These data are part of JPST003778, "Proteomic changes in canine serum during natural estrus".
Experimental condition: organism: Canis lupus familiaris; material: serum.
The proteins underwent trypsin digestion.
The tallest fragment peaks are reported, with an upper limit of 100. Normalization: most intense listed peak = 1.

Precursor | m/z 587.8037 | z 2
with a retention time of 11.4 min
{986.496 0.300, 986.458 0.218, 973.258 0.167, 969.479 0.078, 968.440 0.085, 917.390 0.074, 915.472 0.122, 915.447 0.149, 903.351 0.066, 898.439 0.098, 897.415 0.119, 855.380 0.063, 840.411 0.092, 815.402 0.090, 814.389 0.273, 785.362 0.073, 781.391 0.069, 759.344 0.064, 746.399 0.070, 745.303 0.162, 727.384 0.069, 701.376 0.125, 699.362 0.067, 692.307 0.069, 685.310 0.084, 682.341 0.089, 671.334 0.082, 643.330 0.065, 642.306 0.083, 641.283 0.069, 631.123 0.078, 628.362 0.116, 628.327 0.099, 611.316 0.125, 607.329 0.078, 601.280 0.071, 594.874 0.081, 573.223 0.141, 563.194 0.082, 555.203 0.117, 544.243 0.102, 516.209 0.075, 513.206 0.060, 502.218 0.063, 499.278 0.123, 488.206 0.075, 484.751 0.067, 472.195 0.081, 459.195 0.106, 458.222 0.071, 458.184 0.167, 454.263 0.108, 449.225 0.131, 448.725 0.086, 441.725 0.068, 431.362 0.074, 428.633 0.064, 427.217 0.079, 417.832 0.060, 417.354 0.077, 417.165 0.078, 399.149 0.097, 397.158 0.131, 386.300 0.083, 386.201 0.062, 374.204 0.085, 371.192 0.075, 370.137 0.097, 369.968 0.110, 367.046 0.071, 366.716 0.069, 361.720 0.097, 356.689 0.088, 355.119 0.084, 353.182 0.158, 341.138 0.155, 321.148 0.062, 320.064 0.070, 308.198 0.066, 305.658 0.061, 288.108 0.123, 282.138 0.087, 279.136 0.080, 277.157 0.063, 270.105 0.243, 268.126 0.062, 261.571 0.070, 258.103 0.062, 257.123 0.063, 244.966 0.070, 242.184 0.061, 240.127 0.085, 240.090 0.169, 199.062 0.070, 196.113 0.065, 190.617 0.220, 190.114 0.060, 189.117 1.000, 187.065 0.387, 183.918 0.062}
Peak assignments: 242.18 (b2 +LK) | 499.28 (b4 +EQ) | 628.33 (b5 +E) | 699.36 (b6 +A) | 814.39 (b7 +D) | 915.45 (b8 +T) | 458.22 (b8++) | 305.66 (b5-H2O++) | 682.34 (b6-NH3) | 897.42 (b8-H2O)
Peptide call: LKEQEADTALG [0.90]
Chemical formula: C49H83N13O20 | Calculated monoisotopic mass: 1173.5877 Da | Share of listed intensity explained: 10% | Backbone bonds with an ion: 6 of 10 | Precursor neutral mass: 1173.593 Da | Order taken from the database: L1-K2, E3-Q4, A9-G11